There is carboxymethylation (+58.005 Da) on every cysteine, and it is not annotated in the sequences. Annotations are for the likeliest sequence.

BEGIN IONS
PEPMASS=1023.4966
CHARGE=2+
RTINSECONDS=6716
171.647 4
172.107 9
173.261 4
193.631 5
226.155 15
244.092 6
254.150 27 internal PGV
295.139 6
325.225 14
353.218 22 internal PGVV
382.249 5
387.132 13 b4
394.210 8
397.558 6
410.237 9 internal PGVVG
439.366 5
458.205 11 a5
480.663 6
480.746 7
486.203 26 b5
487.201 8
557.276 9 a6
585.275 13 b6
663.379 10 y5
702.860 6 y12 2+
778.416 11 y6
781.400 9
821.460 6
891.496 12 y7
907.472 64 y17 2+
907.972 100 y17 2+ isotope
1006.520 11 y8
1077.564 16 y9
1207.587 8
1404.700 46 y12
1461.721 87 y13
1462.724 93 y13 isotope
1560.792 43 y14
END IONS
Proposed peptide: CAPGVVGPTEADIDFDIIR - secure, 99%
Modified residues: only the fixed ones
Formula: C89H140N22O31S
Precursor error: +0.5 ppm
Intensity explained: 82%
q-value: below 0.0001
Neutral mass: 2044.979 Da

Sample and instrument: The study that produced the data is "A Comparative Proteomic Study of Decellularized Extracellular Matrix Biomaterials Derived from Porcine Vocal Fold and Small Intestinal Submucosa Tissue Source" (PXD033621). The sample analysed here came from Sus scrofa. Sample conditions: material: vocal fold; treatment: decellularized. Protease: trypsin. MS/MS acquired on Orbitrap Fusion.